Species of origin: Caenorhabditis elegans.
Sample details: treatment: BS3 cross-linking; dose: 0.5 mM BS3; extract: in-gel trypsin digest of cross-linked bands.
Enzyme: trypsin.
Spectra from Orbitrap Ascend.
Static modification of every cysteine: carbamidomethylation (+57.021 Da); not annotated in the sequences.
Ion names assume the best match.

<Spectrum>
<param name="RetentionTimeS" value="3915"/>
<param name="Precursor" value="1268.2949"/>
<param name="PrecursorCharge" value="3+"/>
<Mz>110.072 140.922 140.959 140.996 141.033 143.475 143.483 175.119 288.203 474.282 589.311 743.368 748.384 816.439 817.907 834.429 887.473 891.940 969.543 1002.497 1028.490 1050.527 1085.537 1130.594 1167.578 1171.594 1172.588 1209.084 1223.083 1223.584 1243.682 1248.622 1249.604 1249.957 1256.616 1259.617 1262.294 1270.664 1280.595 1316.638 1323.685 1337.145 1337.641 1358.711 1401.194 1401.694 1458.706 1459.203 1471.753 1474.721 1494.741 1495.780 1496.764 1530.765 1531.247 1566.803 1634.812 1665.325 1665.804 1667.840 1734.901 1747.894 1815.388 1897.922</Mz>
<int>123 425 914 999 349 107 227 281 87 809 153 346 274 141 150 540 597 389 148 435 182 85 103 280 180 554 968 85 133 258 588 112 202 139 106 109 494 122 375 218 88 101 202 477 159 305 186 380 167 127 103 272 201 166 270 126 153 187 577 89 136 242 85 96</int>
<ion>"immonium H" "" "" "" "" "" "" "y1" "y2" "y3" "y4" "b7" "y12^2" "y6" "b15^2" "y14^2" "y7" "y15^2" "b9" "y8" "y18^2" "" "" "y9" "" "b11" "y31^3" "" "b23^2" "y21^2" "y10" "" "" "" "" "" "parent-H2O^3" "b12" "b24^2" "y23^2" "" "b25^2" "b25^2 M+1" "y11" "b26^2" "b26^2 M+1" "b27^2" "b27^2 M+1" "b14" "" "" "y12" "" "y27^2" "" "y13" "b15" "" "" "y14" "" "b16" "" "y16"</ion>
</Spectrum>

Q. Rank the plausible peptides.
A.
1) ATDLRADLLSDVSNYISADDTAHDLKDANIDWLR	99%